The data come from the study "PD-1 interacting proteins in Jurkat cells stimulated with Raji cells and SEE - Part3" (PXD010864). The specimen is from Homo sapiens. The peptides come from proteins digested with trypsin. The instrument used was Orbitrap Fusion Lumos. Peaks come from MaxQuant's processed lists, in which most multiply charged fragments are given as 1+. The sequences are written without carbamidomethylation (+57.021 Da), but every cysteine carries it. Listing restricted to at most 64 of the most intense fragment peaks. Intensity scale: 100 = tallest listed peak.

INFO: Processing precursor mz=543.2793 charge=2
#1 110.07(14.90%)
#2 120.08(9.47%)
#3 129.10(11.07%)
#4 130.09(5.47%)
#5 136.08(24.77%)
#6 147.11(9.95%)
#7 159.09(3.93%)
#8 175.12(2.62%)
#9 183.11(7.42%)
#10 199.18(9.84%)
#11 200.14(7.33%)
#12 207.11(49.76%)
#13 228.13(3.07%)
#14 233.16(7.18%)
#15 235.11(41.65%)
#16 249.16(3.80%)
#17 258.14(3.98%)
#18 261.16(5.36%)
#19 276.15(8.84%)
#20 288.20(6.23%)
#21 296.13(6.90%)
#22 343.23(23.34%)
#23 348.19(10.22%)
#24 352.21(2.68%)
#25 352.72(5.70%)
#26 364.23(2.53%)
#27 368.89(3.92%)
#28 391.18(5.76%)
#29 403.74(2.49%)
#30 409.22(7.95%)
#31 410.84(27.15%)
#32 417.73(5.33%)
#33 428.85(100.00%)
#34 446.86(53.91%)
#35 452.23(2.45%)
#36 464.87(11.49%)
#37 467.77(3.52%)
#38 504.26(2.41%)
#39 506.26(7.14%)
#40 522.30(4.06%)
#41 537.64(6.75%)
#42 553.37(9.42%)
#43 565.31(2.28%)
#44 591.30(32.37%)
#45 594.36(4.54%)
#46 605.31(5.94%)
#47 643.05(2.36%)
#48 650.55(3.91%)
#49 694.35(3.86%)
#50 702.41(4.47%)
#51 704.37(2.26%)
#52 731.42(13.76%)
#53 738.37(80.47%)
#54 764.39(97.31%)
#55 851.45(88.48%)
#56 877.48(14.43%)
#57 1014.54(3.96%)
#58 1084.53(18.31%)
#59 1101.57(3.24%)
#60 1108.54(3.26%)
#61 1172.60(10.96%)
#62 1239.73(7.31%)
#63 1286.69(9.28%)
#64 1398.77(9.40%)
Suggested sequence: AYIFSIDEK
Est. probability: 99%
Calculated monoisotopic mass: 1084.5441 Da
Error: -0.0 ppm
From protein: Integrin alpha-4 (ITGA4, P13612)
Protein positions: 281-289
Species: Homo sapiens
Measured neutral mass: 1084.544 Da
Labelled peaks:
* 120.08 = immonium F
* 129.10 = y1-18
* 130.09 = y1-17
* 136.08 = immonium Y
* 147.11 = y1
* 207.11 = a2
* 235.11 = b2
* 258.14 = y2-18
* 276.15 = y2
* 348.19 = b3
* 391.18 = y3
* 504.26 = y4
* 591.30 = y5
* 738.37 = y6
* 851.45 = y7